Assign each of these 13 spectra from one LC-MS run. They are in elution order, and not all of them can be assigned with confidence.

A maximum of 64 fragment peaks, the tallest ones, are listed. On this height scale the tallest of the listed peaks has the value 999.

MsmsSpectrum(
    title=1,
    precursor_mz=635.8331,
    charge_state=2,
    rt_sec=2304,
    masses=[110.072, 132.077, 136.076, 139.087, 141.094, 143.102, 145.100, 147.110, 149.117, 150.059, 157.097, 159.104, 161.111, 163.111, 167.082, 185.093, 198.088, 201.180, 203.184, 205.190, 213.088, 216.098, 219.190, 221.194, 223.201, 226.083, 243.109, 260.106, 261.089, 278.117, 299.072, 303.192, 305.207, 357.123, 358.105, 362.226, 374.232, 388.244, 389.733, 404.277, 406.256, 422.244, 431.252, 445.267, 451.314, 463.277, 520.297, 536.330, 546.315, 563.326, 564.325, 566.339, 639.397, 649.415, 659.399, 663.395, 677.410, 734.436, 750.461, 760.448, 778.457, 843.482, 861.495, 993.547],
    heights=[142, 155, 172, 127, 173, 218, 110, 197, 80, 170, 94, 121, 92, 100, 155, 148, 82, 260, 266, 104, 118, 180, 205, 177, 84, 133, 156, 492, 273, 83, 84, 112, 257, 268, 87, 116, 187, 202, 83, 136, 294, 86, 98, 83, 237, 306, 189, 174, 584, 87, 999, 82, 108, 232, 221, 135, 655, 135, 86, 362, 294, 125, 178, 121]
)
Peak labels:
150.059  y1
260.106  y2-H2O
261.089  y2-NH3
278.117  y2
406.256  b1
445.267  b2-H2O
463.277  b2
536.330  a3
546.315  b3-H2O
564.325  b3
649.415  a4
659.399  b4-H2O
677.410  b4
750.461  a5
760.448  b5-H2O
778.457  b5
861.495  b6-H2O
993.547  b7
Interpretation: [iTRAQ8plex]-TGTLTTNQM [99%]
Theoretical neutral mass: 1269.6542 Da | Error: -2.0 ppm | Matched intensity: 46% | Backbone bonds with an ion: 7 of 8 | Specificity: one end was not made by the enzyme

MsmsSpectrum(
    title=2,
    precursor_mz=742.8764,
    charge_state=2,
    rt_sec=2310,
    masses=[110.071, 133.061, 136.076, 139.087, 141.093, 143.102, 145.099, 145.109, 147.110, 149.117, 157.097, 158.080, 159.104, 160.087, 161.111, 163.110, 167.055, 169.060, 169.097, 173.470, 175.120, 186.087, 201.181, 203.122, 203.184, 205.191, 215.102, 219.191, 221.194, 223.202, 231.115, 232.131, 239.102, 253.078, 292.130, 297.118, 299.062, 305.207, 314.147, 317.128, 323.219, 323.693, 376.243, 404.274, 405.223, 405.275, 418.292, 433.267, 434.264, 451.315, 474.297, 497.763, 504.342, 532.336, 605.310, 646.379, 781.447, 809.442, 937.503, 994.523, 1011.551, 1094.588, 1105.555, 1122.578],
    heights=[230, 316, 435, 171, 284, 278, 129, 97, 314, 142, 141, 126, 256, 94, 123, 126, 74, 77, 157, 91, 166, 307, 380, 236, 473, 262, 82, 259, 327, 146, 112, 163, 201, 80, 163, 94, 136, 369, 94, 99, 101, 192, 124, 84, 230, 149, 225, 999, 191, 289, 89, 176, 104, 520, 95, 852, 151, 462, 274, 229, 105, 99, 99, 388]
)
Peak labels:
133.061  y1
136.076  immonium Y
215.102  y2-NH3
232.131  y2
317.128  int(GQM)
405.275  a1
433.267  b1
504.342  a2
532.336  b2
646.379  b3
781.447  a4
809.442  b4
937.503  b5
994.523  b6
1094.588  a7
1105.555  b7-NH3
1122.578  b7
Interpretation: [iTRAQ8plex]-QVNYQGQMVN [99%]
Theoretical neutral mass: 1483.7396 Da | Error: -0.9 ppm | Matched intensity: 39% | Backbone bonds with an ion: 9 of 9 | Specificity: one end was not made by the enzyme

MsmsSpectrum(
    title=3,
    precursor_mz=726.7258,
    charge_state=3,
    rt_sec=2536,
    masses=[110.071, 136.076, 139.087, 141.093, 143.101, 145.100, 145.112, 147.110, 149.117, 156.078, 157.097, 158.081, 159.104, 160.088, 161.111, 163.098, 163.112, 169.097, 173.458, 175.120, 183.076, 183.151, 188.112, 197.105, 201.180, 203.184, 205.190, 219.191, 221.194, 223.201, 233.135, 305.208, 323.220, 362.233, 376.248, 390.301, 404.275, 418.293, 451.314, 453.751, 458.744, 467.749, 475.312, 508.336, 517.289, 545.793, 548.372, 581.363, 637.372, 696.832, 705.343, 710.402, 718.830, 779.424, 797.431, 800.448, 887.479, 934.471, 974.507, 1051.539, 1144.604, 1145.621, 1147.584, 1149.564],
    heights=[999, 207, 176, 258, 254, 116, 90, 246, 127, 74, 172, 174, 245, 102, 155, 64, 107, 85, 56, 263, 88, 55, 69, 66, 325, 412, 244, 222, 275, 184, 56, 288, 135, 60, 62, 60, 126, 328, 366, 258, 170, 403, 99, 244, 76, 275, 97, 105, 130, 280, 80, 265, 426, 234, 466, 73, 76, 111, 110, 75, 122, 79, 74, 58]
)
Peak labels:
110.071  immonium H
136.076  immonium Y
390.301  a1
418.293  b1
451.314  y1
458.744  b5-H2O²⁺
467.749  b5²⁺
508.336  y2
517.289  b6²⁺
545.793  b7²⁺
581.363  b2
637.372  y3
710.402  b3
779.424  b4-H2O
797.431  b4
800.448  y4
887.479  y5
974.507  y6
1144.604  y8
Interpretation: [iTRAQ8plex]-IYESHVGISSYEGK[iTRAQ8plex] with an M+1 precursor [99%]
Theoretical neutral mass: 2176.1626 Da | Matched intensity: 40% | Backbone bonds with an ion: 13 of 13

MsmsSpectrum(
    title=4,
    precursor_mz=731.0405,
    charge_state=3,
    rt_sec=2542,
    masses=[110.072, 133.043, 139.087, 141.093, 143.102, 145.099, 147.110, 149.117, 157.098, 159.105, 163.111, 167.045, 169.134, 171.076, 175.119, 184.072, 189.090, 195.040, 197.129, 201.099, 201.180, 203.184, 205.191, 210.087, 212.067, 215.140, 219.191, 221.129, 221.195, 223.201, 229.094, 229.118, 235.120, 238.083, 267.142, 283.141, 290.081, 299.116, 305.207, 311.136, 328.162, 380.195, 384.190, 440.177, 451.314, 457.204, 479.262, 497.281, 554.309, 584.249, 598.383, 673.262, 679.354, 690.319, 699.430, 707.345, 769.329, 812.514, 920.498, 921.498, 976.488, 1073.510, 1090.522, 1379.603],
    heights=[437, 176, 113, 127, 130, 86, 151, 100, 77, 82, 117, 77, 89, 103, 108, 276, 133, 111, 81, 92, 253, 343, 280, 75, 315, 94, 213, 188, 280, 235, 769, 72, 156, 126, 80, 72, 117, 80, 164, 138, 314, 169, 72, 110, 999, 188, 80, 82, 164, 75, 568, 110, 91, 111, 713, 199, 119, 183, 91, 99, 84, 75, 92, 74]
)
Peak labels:
110.072  immonium H
133.043  immonium C(cam)
197.129  int(IT-H2O)
201.099  a2
212.067  b2-NH3
215.140  int(IT)
229.094  b2
229.118  int(VE)
235.120  int(HP)
290.081  int(C[Carbamidomethyl]E)
311.136  b3-NH3
328.162  b3
380.195  int(EIH)
384.190  int(PTAN)
440.177  b4-NH3
451.314  y1
457.204  b4
479.262  int(VEIH)
598.383  y2
673.262  int(PTANC[Carbamidomethyl]E)
679.354  a6
690.319  b6-NH3
699.430  y3
707.345  b6
812.514  y4
976.488  b9
1073.510  b10-NH3
1090.522  b10
1379.603  b12
Interpretation: NNVEIHPTANC[Carbamidomethyl]EITFK[iTRAQ8plex] [99%]
Theoretical neutral mass: 2190.1046 Da | Error: -2.3 ppm | Matched intensity: 58% | Backbone bonds with an ion: 10 of 15

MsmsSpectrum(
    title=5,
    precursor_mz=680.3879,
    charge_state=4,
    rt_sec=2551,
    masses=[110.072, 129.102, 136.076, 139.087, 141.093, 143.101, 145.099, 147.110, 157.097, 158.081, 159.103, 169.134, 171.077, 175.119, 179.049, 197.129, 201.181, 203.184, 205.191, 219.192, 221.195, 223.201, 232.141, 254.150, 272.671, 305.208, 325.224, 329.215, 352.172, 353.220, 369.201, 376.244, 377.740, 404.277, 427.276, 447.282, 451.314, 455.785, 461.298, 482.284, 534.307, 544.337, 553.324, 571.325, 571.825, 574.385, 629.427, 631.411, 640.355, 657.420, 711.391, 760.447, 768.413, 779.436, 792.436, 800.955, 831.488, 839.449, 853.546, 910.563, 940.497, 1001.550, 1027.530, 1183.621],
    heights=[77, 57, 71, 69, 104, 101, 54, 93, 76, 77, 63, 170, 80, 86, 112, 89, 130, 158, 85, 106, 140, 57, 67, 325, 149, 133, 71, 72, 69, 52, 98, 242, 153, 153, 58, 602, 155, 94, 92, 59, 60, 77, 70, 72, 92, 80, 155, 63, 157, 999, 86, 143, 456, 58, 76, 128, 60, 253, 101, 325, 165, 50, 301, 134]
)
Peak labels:
404.277  b1
451.314  y1
461.298  b2
534.307  y9³⁺
574.385  b3
631.411  b4
760.447  b5
792.436  y9-NH3²⁺
800.955  y9²⁺
831.488  b6
1001.550  b8-H2O
Interpretation: [iTRAQ8plex]-VGLGEATSVPGTVK[iTRAQ8plex]PEDK[iTRAQ8plex] + a sodium ion in place of a proton (+21.982 Da) (site open) [40%]

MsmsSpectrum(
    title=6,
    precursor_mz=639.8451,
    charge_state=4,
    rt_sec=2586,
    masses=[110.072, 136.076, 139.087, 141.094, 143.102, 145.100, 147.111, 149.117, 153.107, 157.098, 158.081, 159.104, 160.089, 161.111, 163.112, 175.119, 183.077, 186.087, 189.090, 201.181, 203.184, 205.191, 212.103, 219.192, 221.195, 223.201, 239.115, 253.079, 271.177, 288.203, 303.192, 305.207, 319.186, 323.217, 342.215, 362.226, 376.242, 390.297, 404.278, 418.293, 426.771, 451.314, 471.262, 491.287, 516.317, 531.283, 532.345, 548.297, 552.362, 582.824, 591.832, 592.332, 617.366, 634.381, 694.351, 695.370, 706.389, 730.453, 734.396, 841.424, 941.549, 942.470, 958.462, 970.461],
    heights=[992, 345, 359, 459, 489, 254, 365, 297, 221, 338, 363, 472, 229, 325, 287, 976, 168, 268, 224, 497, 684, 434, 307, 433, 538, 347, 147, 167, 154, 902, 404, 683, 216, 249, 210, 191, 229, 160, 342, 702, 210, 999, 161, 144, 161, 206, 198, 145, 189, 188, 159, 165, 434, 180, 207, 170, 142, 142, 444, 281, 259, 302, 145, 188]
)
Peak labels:
175.119  y1
271.177  y2-NH3
288.203  y2
426.771  b2²⁺
491.287  b3²⁺
516.317  y4
582.824  b5-H2O²⁺
591.832  b5²⁺
592.332  b5²⁺ 13C
617.366  y5
730.453  y6
734.396  b8²⁺
941.549  y8
Interpretation: [iTRAQ8plex]-K[iTRAQ8plex]DENSIN[Deamidated]GM[Oxidation]PNITVEIR with an M+1 precursor [80%]; else [iTRAQ8plex]-K[iTRAQ8plex]DEN[Deamidated]SINGM[Oxidation]PNITVEIR with an M+1 precursor [10%]

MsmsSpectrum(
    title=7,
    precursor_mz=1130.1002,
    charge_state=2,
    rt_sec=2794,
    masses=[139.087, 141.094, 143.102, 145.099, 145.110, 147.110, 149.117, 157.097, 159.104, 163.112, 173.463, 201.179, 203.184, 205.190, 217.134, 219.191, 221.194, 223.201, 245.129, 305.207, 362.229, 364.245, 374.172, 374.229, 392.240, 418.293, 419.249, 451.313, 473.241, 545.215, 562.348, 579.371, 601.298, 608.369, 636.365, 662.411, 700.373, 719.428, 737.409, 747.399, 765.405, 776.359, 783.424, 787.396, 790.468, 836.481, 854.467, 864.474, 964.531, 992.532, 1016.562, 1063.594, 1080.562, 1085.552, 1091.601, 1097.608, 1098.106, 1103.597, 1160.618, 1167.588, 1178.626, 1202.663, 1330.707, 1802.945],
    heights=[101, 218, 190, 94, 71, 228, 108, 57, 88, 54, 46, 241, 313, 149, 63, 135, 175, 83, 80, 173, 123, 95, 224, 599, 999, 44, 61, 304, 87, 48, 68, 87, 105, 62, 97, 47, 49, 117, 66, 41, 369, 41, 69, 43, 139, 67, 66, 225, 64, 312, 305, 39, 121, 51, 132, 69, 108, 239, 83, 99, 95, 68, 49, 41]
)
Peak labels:
364.245  a1
374.172  int(PFE)
392.240  b1
451.313  y1
562.348  y2-NH3
579.371  y2
601.298  int(PFEVQ)
608.369  a3
636.365  b3
662.411  y3-CH4SO
719.428  y4-CH4SO
737.409  a4
747.399  y11²⁺
765.405  b4
783.424  y4
790.468  y5-CH4SO
836.481  a5
854.467  y5
864.474  b5
964.531  a6
992.532  b6
1016.562  y7-CH4SO
1080.562  y7
1091.601  b7
1103.597  y8-CH4SO
1160.618  b8-H2O
1167.588  y8
1178.626  b8
1202.663  y9-CH4SO
1802.945  y14-CH4SO
Interpretation: [iTRAQ8plex]-SPFEVQVSPEAGM[Oxidation]QK[iTRAQ8plex] with an M+1 precursor [99%]
Theoretical neutral mass: 2257.1874 Da | Matched intensity: 54% | Backbone bonds with an ion: 11 of 14

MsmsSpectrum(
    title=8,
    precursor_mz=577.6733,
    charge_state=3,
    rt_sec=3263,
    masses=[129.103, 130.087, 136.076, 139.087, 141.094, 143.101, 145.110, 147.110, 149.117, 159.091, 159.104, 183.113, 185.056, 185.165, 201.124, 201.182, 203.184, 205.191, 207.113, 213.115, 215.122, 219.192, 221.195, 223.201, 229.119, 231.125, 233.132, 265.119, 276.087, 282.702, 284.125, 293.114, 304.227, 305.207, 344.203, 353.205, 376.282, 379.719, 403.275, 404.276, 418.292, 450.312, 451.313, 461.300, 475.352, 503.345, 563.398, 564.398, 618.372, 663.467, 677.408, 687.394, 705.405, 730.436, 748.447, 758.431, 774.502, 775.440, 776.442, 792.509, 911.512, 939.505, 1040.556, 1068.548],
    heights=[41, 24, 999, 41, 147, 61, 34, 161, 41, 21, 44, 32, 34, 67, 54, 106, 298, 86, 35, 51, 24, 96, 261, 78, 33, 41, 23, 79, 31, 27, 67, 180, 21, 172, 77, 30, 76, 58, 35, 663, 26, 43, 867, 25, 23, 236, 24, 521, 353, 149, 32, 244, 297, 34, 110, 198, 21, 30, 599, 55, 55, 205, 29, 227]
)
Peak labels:
136.076  immonium Y
201.124  int(EV-CO)
229.119  int(EV)
265.119  int(YE-CO)
282.702  y2²⁺
293.114  int(YE)
376.282  a1
404.276  b1
451.313  y1
475.352  a2
503.345  b2
564.398  y2
618.372  b3
663.467  y3
677.408  a4
687.394  b4-H2O
705.405  b4
748.447  a5
758.431  b5-H2O
774.502  y4-H2O
776.442  b5
792.509  y4
911.512  a6
939.505  b6
1040.556  a7
1068.548  b7
Interpretation: [iTRAQ8plex]-VVDSAYEVIK[iTRAQ8plex] [99%]
Theoretical neutral mass: 1730.0076 Da | Error: -5.5 ppm | Matched intensity: 72% | Backbone bonds with an ion: 9 of 9 | Specificity: one end was not made by the enzyme

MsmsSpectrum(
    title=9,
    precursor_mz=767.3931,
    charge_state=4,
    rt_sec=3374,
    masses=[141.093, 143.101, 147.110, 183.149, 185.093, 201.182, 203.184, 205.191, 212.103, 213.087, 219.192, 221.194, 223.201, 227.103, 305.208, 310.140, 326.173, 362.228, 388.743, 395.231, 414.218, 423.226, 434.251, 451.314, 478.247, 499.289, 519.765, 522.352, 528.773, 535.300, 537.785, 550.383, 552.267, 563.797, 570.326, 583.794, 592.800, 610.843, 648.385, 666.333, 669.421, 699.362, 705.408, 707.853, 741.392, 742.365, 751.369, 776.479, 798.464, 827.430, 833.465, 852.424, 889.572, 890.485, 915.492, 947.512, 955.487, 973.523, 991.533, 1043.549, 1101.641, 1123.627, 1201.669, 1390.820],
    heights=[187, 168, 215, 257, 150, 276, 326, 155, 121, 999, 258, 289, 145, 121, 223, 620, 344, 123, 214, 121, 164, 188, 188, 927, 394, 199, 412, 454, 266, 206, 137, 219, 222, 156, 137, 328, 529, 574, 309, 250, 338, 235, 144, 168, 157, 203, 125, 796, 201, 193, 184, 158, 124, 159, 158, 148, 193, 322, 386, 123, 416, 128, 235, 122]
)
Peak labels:
310.140  int(PDP)
326.173  int(LPD)
362.228  b1
414.218  b5²⁺
451.314  y1
478.247  b6²⁺
499.289  b2
519.765  b7-H2O²⁺
522.352  y2
528.773  b7²⁺
552.267  int(PPDIE)
570.326  b3
583.794  b8-H2O²⁺
592.800  b8²⁺
610.843  y8²⁺
666.333  b9²⁺
669.421  y3
707.853  b10-H2O²⁺
751.369  b11-H2O²⁺
798.464  y4
827.430  b5
955.487  b6
1123.627  y7
Interpretation: [iTRAQ8plex]-GHAEQQTQFTSLPDPPDIEFAK[iTRAQ8plex] with an M+2 precursor [90%]
Theoretical neutral mass: 3063.5763 Da | Matched intensity: 43% | Backbone bonds with an ion: 14 of 21

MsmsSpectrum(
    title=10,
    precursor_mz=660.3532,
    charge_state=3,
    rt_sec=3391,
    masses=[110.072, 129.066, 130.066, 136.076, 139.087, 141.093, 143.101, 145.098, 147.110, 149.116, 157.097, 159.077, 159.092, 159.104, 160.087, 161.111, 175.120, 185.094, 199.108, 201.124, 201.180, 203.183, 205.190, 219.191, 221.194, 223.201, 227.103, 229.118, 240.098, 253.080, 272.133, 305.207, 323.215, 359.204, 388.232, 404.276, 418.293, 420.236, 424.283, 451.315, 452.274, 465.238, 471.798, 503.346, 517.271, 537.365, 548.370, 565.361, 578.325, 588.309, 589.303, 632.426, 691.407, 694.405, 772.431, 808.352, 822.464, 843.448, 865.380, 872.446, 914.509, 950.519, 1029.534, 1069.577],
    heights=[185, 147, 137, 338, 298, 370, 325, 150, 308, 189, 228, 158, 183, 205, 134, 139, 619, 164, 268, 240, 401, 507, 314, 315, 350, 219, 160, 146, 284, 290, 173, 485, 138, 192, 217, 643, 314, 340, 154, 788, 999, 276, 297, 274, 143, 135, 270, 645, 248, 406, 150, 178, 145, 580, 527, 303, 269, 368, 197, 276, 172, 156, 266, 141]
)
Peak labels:
175.120  y1
272.133  y2-NH3
388.232  y3
424.283  a1
452.274  b1
517.271  y4
537.365  a2
565.361  b2
588.309  y5
694.405  b3
772.431  y7
822.464  b4
914.509  y9
950.519  b5
1029.534  y10
Interpretation: [iTRAQ8plex]-FLEQQN[Deamidated]AALAAEVNR [95%]
Theoretical neutral mass: 1978.0427 Da | Error: -2.5 ppm | Matched intensity: 29% | Backbone bonds with an ion: 11 of 14

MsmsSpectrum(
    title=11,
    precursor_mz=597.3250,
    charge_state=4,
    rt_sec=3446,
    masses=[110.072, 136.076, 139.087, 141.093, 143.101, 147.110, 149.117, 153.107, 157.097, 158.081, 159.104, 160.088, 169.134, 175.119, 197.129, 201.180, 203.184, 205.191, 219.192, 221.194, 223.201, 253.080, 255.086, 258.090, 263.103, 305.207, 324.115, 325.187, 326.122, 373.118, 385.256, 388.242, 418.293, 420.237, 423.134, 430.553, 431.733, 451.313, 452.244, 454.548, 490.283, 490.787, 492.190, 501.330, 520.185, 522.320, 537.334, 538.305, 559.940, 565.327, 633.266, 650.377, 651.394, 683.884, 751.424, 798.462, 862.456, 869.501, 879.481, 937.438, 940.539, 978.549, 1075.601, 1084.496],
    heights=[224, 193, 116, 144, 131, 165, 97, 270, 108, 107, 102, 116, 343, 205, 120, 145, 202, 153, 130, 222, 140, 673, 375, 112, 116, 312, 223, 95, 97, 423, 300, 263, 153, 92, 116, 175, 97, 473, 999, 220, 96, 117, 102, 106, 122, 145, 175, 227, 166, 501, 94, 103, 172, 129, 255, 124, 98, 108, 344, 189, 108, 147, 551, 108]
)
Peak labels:
110.072  immonium H
175.119  y1
325.187  int(PVQ)
373.118  int(PC[Carbamidomethyl]D)
385.256  y3
423.134  int(C[Carbamidomethyl]DF)
431.733  y7-NH3²⁺
452.244  b1
520.185  int(PC[Carbamidomethyl]DF)
522.320  y4
537.334  a2
538.305  y9²⁺
565.327  b2
650.377  y5
651.394  y11²⁺
751.424  y6
862.456  y14²⁺
879.481  y7
937.438  b5
978.549  y8
1075.601  y9
1084.496  b6
Interpretation: [iTRAQ8plex]-M[Oxidation]IPC[Carbamidomethyl]DFLIPVQTQHPIR with an M+1 precursor [99%]
Theoretical neutral mass: 2384.2651 Da | Matched intensity: 43% | Backbone bonds with an ion: 13 of 16

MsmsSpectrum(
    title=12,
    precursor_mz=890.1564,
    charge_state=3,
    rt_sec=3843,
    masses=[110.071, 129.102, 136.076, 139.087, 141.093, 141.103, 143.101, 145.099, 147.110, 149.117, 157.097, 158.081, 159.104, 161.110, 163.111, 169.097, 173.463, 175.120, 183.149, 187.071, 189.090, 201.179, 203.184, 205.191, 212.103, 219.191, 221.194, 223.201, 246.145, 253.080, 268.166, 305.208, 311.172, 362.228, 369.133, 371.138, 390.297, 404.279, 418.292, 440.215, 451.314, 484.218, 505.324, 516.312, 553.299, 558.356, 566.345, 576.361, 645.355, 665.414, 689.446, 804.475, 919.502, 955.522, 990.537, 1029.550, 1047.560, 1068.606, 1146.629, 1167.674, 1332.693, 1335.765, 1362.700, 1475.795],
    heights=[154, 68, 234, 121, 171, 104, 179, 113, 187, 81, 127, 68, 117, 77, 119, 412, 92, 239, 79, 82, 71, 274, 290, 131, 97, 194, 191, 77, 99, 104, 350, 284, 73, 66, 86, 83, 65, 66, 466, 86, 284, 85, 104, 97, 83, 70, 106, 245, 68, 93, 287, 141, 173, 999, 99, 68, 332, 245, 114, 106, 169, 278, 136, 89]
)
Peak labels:
129.102  int(GV-CO)
141.103  int(PA-CO)
157.097  int(GV)
169.097  int(PA)
175.120  y1
187.071  int(DA)
212.103  int(PN)
268.166  int(PAV)
311.172  int(PNV)
390.297  a1
418.292  b1
440.215  int(PNVE)
505.324  b2
516.312  y4
553.299  int(PNVEI)
558.356  b3-H2O
576.361  b3
645.355  y5
689.446  b4
804.475  b5
919.502  b6
955.522  y8
990.537  b7
1029.550  b8-H2O
1047.560  b8
1068.606  y9
1146.629  b9
1167.674  y10
1332.693  b11
1335.765  y12
Interpretation: [iTRAQ8plex]-ISAIN[Deamidated]DAGVGEPAVIPNVEIVER with an M+1 precursor [90%]
Theoretical neutral mass: 2666.4434 Da | Matched intensity: 56% | Backbone bonds with an ion: 16 of 22

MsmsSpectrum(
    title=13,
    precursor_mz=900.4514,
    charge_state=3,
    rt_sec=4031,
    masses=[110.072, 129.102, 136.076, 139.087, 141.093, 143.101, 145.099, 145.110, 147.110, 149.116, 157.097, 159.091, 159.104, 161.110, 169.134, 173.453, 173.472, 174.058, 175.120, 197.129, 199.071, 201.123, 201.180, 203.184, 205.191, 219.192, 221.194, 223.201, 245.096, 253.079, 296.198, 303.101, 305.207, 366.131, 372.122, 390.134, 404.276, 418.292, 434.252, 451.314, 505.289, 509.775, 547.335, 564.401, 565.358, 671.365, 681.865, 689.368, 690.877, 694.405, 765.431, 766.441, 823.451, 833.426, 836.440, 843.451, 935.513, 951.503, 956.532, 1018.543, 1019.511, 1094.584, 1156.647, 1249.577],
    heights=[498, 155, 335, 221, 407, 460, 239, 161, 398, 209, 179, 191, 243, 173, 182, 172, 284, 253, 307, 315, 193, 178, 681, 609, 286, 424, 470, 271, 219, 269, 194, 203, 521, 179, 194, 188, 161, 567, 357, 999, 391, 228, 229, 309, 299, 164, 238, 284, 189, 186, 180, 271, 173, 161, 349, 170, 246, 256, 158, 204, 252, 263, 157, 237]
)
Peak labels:
159.091  immonium W
175.120  y1
434.252  b1
505.289  b2
671.365  b4-H2O
689.368  b4
833.426  y6
836.440  b5
935.513  b6
1018.543  b7-H2O
1249.577  y10
Interpretation: [iTRAQ8plex]-EAPSFVTVSNITEADLETWER with an M+1 precursor [80%]; else [iTRAQ8plex]-EAPSFVTVSN[Deamidated]ITEADLETWER [5%]
Deamidation and a 13C precursor both add about 1 Da.

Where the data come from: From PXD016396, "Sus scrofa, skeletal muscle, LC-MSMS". Sampled organism(s): Sus scrofa domesticus. enzyme=trypsin. Instrument and fragmentation method: Orbitrap Fusion, HCD.